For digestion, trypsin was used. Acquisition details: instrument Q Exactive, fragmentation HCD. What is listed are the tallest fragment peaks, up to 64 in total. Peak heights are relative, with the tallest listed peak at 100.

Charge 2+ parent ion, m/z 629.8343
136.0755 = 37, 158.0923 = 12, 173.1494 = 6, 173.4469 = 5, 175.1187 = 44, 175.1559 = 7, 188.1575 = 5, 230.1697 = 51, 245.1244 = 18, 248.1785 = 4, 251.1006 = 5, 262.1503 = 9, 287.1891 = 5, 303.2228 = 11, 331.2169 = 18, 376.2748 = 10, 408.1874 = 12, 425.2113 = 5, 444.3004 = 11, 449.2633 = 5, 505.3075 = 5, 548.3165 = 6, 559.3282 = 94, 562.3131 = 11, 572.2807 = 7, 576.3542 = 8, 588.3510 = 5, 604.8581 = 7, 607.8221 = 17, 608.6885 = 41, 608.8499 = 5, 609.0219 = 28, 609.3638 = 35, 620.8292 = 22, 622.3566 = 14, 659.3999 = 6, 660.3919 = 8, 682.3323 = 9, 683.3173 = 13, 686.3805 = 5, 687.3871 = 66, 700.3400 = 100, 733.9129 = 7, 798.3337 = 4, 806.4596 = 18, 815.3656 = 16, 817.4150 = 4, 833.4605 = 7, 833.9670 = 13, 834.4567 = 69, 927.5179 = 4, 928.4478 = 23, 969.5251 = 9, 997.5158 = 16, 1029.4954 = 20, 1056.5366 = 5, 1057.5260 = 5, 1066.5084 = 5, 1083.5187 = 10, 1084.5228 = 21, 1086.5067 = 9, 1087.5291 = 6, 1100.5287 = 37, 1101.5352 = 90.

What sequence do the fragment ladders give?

Neutral precursor mass: 1257.654 Da, from m/z 629.8343 at charge 2+.

The y series goes from the C-terminus, and its starting value is water plus a proton (19.018):
y1 175.1187: +156.1009 = R
y2 262.1503: +87.0316 = S
y3 425.2113: +163.0610 = Y
y4 572.2807: +147.0694 = F
y5 700.3400: +128.0593 = Q
y6 815.3656: +115.0256 = D
y7 928.4478: +113.0822 = L/I
MH+ minus the last y ion: 330.21 = T with the terminal +229.16

From a start of one proton (1.007), the b ions read from the N-terminal end:
b1 331.2169: +330.2096 = T with the terminal +229.16
b2 444.3004: +113.0835 = L/I
b3 559.3282: +115.0278 = D
b4 687.3871: +128.0589 = Q
b5 834.4567: +147.0696 = F
b6 997.5158: +163.0591 = Y
MH+ - H2O - last b ion: 243.13 = a gap, perhaps R + S

Assigned peptide [TMT6plex]-TLDQFYSR, theoretical mass 1257.656 Da. These steps cannot tell L from I.

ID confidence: confident
Annotated peaks: Y immonium at 136.08, y1-NH3 at 158.09, y1 at 175.12, tag ion at 230.17, y2-NH3 at 245.12, int. YS at 251.10, y2 at 262.15, a1 at 303.22, b1 at 331.22, y6 2+ at 408.19, y3 at 425.21, b2 at 444.30, b3 at 559.33, y4 at 572.28, prec-H2O 2+ at 620.83, y5-H2O at 682.33, y5-NH3 at 683.32, b4 at 687.39, y5 at 700.34, y6-NH3 at 798.33, a5 at 806.46, y6 at 815.37, b5 at 834.46, y7 at 928.45, a6 at 969.53, b6 at 997.52